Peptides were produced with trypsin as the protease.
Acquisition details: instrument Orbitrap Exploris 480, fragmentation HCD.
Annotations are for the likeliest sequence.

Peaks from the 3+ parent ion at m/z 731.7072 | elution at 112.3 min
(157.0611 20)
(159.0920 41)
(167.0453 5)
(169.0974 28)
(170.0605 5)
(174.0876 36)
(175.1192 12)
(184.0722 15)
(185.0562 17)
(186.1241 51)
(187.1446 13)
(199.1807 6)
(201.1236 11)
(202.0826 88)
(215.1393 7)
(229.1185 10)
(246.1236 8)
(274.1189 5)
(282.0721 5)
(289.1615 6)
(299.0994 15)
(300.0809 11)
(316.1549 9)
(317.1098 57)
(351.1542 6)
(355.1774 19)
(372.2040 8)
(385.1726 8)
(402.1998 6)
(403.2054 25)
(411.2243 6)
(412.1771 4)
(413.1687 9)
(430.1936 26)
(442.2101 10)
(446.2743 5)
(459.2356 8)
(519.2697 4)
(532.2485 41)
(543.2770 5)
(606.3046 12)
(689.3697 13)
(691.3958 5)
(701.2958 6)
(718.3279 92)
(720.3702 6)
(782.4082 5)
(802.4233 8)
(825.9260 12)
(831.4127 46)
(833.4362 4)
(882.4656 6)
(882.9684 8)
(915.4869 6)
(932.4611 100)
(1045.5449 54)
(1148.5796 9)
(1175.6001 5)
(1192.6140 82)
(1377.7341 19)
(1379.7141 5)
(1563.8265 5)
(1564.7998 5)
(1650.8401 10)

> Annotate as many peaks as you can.
* 175.1192 = y1 +R
* 289.1615 = y2 +N
* 403.2054 = y3 +N
* 532.2485 = y4 +E
* 718.3279 = y5 +W
* 831.4127 = y6 +L
* 932.4611 = y7 +T
* 1045.5449 = y8 +I
* 1192.6140 = y9 +F
* 1377.7341 = y10 +K(cam)
* 689.3697 = y10^2+
* 782.4082 = y11^2+ +W
* 1650.8401 = y12 +S
* 825.9260 = y12^2+
* 882.4656 = y13^2+ +I
* 202.0826 = b2 +NS
* 317.1098 = b3 +D
* 430.1936 = b4 +L
* 543.2770 = b5 +I
* 1148.5796 = b9
* 701.2958 = y5-17
* 351.1542 = y5-17^2+
* 184.0722 = b2-18
* 185.0562 = b2-17
* 299.0994 = b3-18
* 300.0809 = b3-17
* 413.1687 = b4-17
* 174.0876 = a2
* 402.1998 = a4
* 187.1446 = internal-IT-28
* 201.1236 = internal-IS
* 215.1393 = internal-IT
* 229.1185 = internal-DL
* 246.1236 = internal-SW-28
* 274.1189 = internal-SW
* 372.2040 = internal-WK(cam)
* 446.2743 = internal-K(cam)FI
* 459.2356 = internal-SWK(cam)
* 519.2697 = internal-WK(cam)F
* 606.3046 = internal-SWK(cam)F
* 159.0920 = imm. W
* 882.9684 = y13^2+ 13C

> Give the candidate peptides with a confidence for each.
NSDLISWK(cam)FITLWENNR (prob. 0.90)

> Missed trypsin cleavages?
No site was missed.